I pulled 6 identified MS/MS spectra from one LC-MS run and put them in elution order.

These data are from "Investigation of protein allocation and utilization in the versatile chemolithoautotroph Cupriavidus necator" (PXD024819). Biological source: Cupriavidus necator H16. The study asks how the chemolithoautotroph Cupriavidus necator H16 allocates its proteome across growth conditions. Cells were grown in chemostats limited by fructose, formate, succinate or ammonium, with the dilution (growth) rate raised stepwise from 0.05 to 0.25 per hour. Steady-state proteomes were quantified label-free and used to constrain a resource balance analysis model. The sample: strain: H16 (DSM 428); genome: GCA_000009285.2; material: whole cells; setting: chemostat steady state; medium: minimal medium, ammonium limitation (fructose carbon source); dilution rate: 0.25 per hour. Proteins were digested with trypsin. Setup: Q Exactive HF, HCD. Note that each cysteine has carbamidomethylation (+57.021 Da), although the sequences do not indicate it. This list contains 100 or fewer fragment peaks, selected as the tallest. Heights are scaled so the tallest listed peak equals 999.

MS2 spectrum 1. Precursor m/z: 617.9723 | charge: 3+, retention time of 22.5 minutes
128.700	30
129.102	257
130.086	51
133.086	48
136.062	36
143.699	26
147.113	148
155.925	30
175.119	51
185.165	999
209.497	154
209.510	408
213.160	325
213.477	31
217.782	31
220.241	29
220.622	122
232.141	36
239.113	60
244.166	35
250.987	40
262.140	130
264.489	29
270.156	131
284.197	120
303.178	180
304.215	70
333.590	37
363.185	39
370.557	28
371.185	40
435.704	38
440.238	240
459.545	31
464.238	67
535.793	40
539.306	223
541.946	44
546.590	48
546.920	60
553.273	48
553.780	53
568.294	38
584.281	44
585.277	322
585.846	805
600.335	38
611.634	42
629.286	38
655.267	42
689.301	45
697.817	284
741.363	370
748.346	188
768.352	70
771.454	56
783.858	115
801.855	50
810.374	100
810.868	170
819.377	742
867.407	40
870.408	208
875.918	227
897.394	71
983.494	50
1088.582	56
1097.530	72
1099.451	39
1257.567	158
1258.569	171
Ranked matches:
1. VIAATHCNLESDVHAGR picked at isotope +2 (almost certain)
Fragment assignments: 175.12 -> y1 | 185.17 -> a2 | 213.16 -> b2 | 220.62 -> y4(2+) | 232.14 -> y2 | 239.11 -> int. TH | 270.16 -> y5(2+) | 284.20 -> b3 | 303.18 -> y3 | 371.19 -> y7(2+) | 435.70 -> y8(2+) | 440.24 -> y4 | 539.31 -> y5 | 546.59 -> y15(3+) | 546.92 -> y15(3+) M+1 | 584.28 -> y16(3+) | 611.63 -> prec-17(3+) | 629.29 -> y11(2+) | 689.30 -> y12-17(2+) | 697.82 -> y12(2+) | 741.36 -> y7 | 748.35 -> y13(2+) | 783.86 -> y14(2+) | 810.37 -> y15-18(2+) | 810.87 -> y15-17(2+) | 819.38 -> y15(2+) | 867.41 -> b8 | 870.41 -> y8 | 875.92 -> y16(2+) | 983.49 -> y9 | 1097.53 -> y10 | 1257.57 -> y11 | 1258.57 -> y11 M+1

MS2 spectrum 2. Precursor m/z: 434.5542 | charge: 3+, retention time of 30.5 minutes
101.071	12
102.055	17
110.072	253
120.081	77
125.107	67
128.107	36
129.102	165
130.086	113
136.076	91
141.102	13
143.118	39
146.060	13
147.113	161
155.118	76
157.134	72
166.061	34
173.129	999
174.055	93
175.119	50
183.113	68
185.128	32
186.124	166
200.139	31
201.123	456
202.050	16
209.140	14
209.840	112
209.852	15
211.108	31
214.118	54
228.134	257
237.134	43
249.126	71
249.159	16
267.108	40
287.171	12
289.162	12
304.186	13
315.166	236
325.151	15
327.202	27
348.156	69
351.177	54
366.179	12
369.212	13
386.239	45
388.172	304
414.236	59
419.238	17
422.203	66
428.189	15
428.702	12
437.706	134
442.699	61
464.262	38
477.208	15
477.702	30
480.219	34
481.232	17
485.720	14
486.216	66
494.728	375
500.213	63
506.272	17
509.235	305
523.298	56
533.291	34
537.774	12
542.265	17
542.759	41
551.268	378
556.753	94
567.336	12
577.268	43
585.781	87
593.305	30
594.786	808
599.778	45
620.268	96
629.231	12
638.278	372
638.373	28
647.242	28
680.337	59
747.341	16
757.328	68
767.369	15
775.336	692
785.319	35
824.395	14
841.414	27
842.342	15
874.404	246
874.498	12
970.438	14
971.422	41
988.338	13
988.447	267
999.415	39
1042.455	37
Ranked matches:
1. LSLNVHESGW(+31.99)K (highly likely)
Fragment assignments: 102.06 -> immonium E | 110.07 -> immonium H | 129.10 -> y1-18 | 130.09 -> y1-17 | 147.11 -> y1 | 173.13 -> a2 | 183.11 -> b2-18 | 186.12 -> int. NV-28 | 200.14 -> int. LN-28 | 201.12 -> b2 | 209.14 -> int. VH-28 | 214.12 -> int. NV | 228.13 -> int. LN | 237.13 -> int. VH | 267.11 -> int. HE | 315.17 -> int. SLN | 327.20 -> int. LNV | 348.16 -> y2-17 | 351.18 -> int. NVH | 366.18 -> int. VHE | 388.17 -> y6(2+) | 414.24 -> int. SLNV | 422.20 -> y3 | 428.70 -> y7-18(2+) | 437.71 -> y7(2+) | 464.26 -> int. LNVH | 480.22 -> int. NVHE | 485.72 -> y8-18(2+) | 486.22 -> y8-17(2+) | 494.73 -> y8(2+) | 509.24 -> y4 | 542.27 -> y9-18(2+) | 542.76 -> y9-17(2+) | 551.27 -> y9(2+) | 585.78 -> y10-18(2+) | 594.79 -> y10(2+) | 620.27 -> y5-18 | 638.28 -> y5 | 757.33 -> y6-18 | 775.34 -> y6 | 874.40 -> y7 | 970.44 -> y8-18 | 971.42 -> y8-17 | 988.45 -> y8

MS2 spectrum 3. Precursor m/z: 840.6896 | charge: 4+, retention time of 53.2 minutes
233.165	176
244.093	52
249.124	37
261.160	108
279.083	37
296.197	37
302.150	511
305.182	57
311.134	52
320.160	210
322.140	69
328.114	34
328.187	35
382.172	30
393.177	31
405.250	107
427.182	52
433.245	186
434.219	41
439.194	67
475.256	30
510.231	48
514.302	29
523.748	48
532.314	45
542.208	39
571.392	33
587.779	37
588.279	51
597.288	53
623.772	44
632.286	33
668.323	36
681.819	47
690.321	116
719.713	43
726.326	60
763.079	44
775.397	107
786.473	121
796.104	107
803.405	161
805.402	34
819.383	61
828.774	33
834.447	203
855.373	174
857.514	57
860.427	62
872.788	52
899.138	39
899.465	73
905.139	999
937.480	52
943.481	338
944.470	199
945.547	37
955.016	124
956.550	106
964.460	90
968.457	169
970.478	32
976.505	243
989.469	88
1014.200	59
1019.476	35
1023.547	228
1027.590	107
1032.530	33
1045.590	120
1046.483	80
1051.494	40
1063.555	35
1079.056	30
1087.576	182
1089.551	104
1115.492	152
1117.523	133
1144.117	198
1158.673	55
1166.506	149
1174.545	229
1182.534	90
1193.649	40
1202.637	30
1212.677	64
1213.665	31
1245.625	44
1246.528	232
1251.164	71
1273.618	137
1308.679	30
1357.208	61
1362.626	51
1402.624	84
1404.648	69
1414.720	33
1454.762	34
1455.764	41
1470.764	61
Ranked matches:
1. ATFIVDPDN(+0.98)VIQHVSVNNLNVGRNPEEVLR (highly likely)
Fragment assignments: 233.17 -> int. FI-28 | 249.12 -> int. TF | 261.16 -> int. FI | 302.15 -> b3-18 | 320.16 -> b3 | 328.11 -> int. DPD | 328.19 -> int. IVD | 405.25 -> a4 | 427.18 -> int. VDPD | 433.25 -> b4 | 475.26 -> int. FIVD | 514.30 -> b5-18 | 532.31 -> b5 | 668.32 -> int. PDN(+0.98)VIQ | 763.08 -> y20(3+) | 796.10 -> y21(3+) | 834.45 -> y22(3+) | 860.43 -> b16-17(2+) | 872.79 -> y23(3+) | 905.14 -> y24(3+) | 943.48 -> y25(3+) | 955.02 -> y17(2+) | 976.51 -> y26(3+) | 1014.20 -> y27(3+) | 1023.55 -> y18(2+) | 1079.06 -> y19-17(2+) | 1087.58 -> y19(2+) | 1144.12 -> y20(2+) | 1193.65 -> y21(2+) | 1251.16 -> y22(2+) | 1308.68 -> y23(2+) | 1357.21 -> y24(2+) | 1414.72 -> y25(2+)

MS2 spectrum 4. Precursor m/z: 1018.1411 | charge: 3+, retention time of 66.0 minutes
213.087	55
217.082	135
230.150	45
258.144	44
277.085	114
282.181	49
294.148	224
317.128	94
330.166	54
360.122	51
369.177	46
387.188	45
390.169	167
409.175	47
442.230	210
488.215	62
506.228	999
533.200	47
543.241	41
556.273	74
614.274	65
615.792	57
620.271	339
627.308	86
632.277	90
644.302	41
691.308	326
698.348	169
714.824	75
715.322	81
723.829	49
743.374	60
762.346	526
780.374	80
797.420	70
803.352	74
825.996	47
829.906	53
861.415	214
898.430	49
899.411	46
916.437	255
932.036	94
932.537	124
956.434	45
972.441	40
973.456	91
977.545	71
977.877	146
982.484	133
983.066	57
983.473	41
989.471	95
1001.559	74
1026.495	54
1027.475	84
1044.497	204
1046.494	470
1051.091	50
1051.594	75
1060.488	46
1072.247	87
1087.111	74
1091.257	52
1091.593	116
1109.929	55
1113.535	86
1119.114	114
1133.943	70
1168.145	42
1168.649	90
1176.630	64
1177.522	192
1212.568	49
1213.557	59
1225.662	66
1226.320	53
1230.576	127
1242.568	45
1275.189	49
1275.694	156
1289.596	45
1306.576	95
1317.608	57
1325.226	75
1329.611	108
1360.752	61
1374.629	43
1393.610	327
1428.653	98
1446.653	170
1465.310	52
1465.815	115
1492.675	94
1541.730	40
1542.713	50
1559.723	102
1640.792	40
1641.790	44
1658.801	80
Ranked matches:
1. VASESSAGNLGAWSELVSEMGQVAANPDM(+15.99)K picked at isotope +1 (almost certain)
Fragment assignments: 213.09 -> int. PD | 217.08 -> int. SE | 230.15 -> a3 | 258.14 -> b3 | 294.15 -> y2 | 317.13 -> int. MGQ | 330.17 -> int. SEL | 360.12 -> int. PDM(+15.99) | 369.18 -> b4-18 | 387.19 -> b4 | 409.18 -> y3 | 442.23 -> y4-64 | 488.22 -> y4-18 | 506.23 -> y4 | 543.24 -> b6-18 | 556.27 -> y5-64 | 614.27 -> b7-18 | 620.27 -> y5 | 627.31 -> y6-64 | 691.31 -> y6 | 698.35 -> y7-64 | 762.35 -> y7 | 797.42 -> y8-64 | 803.35 -> b9 | 861.42 -> y8 | 898.43 -> b10-18 | 899.41 -> b10-17 | 916.44 -> b10 | 956.43 -> b11-17 | 972.44 -> y9-17 | 973.46 -> b11 | 989.47 -> y9 | 1026.50 -> b12-18 | 1027.48 -> b12-17 | 1044.50 -> b12 | 1046.49 -> y10 | 1113.54 -> y11-64 | 1212.57 -> b13-18 | 1213.56 -> b13-17 | 1230.58 -> b13 | 1289.60 -> y25(2+) | 1306.58 -> y12 | 1317.61 -> b14 | 1329.61 -> y13-64 | 1393.61 -> y13 | 1446.65 -> b15 | 1492.68 -> y14 | 1541.73 -> b16-18 | 1542.71 -> b16-17 | 1559.72 -> b16 | 1640.79 -> b17-18 | 1641.79 -> b17-17 | 1658.80 -> b17

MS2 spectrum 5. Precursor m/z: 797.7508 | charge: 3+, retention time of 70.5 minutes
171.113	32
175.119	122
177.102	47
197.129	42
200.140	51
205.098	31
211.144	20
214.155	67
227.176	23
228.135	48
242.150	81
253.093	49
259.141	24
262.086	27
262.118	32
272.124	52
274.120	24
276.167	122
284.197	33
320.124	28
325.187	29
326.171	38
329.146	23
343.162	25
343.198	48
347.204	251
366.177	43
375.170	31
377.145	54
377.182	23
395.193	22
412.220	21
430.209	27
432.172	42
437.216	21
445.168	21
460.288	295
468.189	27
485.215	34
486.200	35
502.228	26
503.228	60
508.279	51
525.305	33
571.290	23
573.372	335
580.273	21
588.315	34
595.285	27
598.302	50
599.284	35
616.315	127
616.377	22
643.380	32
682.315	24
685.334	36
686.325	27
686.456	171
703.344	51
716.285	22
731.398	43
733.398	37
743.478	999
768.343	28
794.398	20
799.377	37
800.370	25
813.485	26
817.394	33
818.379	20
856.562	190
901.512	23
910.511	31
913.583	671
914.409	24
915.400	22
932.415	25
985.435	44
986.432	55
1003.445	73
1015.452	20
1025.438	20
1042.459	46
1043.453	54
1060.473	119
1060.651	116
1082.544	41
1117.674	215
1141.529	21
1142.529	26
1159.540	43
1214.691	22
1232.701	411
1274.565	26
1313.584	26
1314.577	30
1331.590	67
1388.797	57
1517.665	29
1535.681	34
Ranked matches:
1. QLTCISNN(+0.98)AGVDGFGLGLLLATR (highly likely)
2. QLTCISN(+0.98)NAGVDGFGLGLLLATR (less likely)
Positional isomers that this scan does not fully resolve.
Fragment assignments (best match): 171.11 -> int. GL | 175.12 -> y1 | 177.10 -> int. GF-28 | 205.10 -> int. GF | 214.16 -> a2 | 227.18 -> int. LL | 228.14 -> int. AGV | 242.15 -> b2 | 259.14 -> y2-17 | 262.09 -> int. TC | 262.12 -> int. GFG | 272.12 -> int. GVD | 274.12 -> int. CI | 276.17 -> y2 | 284.20 -> int. LGL | 320.12 -> int. DGF | 325.19 -> b3-18 | 326.17 -> b3-17 | 329.15 -> int. GVDG | 343.16 -> int. N(+0.98)AGV | 343.20 -> b3 | 347.20 -> y3 | 375.17 -> int. LTC | 377.15 -> int. DGFG | 460.29 -> y4 | 485.22 -> b4-18 | 486.20 -> b4-17 | 503.23 -> b4 | 573.37 -> y5 | 588.32 -> a5 | 598.30 -> b5-18 | 599.28 -> b5-17 | 616.32 -> b5 | 685.33 -> b6-18 | 686.46 -> y6 | 703.34 -> b6 | 743.48 -> y7 | 799.38 -> b7-18 | 817.39 -> b7 | 856.56 -> y8 | 913.58 -> y9 | 914.41 -> b8-18 | 932.42 -> b8 | 985.44 -> b9-18 | 986.43 -> b9-17 | 1003.45 -> b9 | 1042.46 -> b10-18 | 1043.45 -> b10-17 | 1060.47 -> b10 | 1060.65 -> y10 | 1117.67 -> y11 | 1141.53 -> b11-18 | 1142.53 -> b11-18 M+1 | 1159.54 -> b11 | 1214.69 -> y12-18 | 1232.70 -> y12 | 1274.57 -> b12 | 1313.58 -> b13-18 | 1314.58 -> b13-18 M+1 | 1331.59 -> b13 | 1388.80 -> y14 | 1517.67 -> b15-18 | 1535.68 -> b15

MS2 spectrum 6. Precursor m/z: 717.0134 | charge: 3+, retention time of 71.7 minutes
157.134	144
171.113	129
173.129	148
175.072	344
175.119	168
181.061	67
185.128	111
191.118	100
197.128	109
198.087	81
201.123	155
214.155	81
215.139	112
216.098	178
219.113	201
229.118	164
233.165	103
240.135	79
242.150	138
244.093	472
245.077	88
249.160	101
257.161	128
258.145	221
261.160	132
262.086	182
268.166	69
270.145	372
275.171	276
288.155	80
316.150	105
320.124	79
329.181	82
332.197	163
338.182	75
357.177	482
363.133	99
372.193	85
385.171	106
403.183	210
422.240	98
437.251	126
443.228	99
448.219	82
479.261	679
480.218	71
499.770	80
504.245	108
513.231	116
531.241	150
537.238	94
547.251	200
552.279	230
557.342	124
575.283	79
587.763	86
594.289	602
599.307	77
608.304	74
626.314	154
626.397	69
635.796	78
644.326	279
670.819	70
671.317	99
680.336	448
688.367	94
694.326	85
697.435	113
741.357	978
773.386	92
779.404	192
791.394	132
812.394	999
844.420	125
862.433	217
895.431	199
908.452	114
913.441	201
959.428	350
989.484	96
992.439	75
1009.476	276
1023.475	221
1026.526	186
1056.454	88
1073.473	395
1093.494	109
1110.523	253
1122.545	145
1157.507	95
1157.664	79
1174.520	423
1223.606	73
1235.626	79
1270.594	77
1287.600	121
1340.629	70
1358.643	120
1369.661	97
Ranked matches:
1. SSLN(+0.98)QLFALTNM(+15.99)AFDGFQK (almost certain)
Fragment assignments: 157.13 -> int. AL-28 | 173.13 -> int. SL-28 | 175.07 -> b2 | 185.13 -> int. AL | 191.12 -> int. FA-28 | 197.13 -> int. LT-18 | 198.09 -> int. TN-18 | 201.12 -> int. SL | 214.16 -> int. QL-28 | 215.14 -> int. LT | 216.10 -> int. TN | 219.11 -> int. FA | 229.12 -> int. LN(+0.98) | 233.17 -> int. LF-28 | 240.14 -> y4(2+) | 242.15 -> int. QL | 244.09 -> int. N(+0.98)Q | 257.16 -> y2-18 | 258.15 -> y2-17 | 261.16 -> int. LF | 262.09 -> int. NM(+15.99) | 270.15 -> b3-18 | 275.17 -> y2 | 288.16 -> b3 | 316.15 -> int. SLN(+0.98) | 320.12 -> int. FDG | 329.18 -> int. LTN | 332.20 -> int. LFA | 357.18 -> int. LN(+0.98)Q | 363.13 -> int. TNM(+15.99) | 385.17 -> b4-18 | 403.18 -> b4 | 422.24 -> y3 | 448.22 -> y8-64(2+) | 479.26 -> y4 | 480.22 -> y8(2+) | 504.25 -> int. N(+0.98)QLF | 513.23 -> b5-18 | 531.24 -> b5 | 537.24 -> y9(2+) | 587.76 -> y10(2+) | 594.29 -> y5 | 626.31 -> b6-18 | 635.80 -> y11-17(2+) | 644.33 -> b6 | 670.82 -> y12-18(2+) | 671.32 -> y12-17(2+) | 741.36 -> y6 | 773.39 -> b7-18 | 791.39 -> b7 | 812.39 -> y7 | 844.42 -> b8-18 | 862.43 -> b8 | 895.43 -> y8-64 | 959.43 -> y8 | 1009.48 -> y9-64 | 1056.45 -> y9-17 | 1073.47 -> y9 | 1110.52 -> y10-64 | 1174.52 -> y10 | 1223.61 -> y11-64 | 1287.60 -> y11 | 1340.63 -> y12-18 | 1358.64 -> y12